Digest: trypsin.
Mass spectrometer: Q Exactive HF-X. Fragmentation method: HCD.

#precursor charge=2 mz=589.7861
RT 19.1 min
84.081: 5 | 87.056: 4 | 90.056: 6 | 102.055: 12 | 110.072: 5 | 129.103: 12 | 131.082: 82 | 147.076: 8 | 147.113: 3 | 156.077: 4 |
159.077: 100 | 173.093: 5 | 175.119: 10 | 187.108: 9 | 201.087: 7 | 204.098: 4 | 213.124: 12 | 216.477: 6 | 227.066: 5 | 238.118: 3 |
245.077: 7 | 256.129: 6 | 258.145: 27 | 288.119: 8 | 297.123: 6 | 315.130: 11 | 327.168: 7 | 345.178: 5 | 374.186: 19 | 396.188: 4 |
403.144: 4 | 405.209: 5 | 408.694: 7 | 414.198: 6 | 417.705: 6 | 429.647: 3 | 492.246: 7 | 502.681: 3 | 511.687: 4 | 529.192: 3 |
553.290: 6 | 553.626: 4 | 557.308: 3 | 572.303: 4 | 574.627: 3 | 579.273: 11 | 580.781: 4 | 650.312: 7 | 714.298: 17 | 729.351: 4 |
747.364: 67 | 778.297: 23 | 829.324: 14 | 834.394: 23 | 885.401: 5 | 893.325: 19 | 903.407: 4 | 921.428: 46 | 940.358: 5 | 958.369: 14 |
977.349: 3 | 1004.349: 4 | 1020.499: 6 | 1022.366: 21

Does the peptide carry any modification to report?
No, there is none to report.

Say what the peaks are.
m/z 84.08: Imm-K-NH3
m/z 129.10: y1-H2O
m/z 131.08: a2
m/z 147.11: y1
m/z 159.08: b2
m/z 187.11: int(VS)
m/z 238.12: int(SPA-H2O)
m/z 256.13: int(SPA)
m/z 258.15: b3
m/z 327.17: b4-H2O
m/z 345.18: b4
m/z 374.19: y9^2+
m/z 405.21: y5
m/z 408.69: y10-H2O^2+
m/z 414.20: b5-H2O
m/z 417.71: y10^2+
m/z 492.25: y6
m/z 579.27: y7
m/z 580.78: precursor-H2O^2+
m/z 650.31: y8
m/z 729.35: y9-H2O
m/z 747.36: y9
m/z 834.39: y10
m/z 921.43: y11
m/z 1020.50: y12

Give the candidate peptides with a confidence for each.
SAVSSPASSGGGSK
Confidence in the match: very strong, 99%